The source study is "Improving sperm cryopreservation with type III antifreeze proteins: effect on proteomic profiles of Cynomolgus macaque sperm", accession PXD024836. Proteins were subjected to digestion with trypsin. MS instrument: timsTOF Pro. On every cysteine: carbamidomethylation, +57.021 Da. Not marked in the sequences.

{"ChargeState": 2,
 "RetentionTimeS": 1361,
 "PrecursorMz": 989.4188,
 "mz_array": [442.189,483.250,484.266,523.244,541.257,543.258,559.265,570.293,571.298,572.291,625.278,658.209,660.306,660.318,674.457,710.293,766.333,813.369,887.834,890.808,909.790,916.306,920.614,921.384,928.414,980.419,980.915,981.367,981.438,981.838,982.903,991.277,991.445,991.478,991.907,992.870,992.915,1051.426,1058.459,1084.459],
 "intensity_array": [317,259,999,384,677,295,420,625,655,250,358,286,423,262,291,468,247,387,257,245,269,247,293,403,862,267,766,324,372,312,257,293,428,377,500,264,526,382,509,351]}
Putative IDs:
  EQTTVTCTEN[Deamidated]GWSPNPR 25%
Fragment assignments:
442.189 → b4-H2O
541.257 → b5-H2O
559.265 → b5
570.293 → y5
660.318 → b6
710.293 → y12++
921.384 → b8
928.414 → y8
980.419 → parent-H2O++
980.915 → parent-NH3++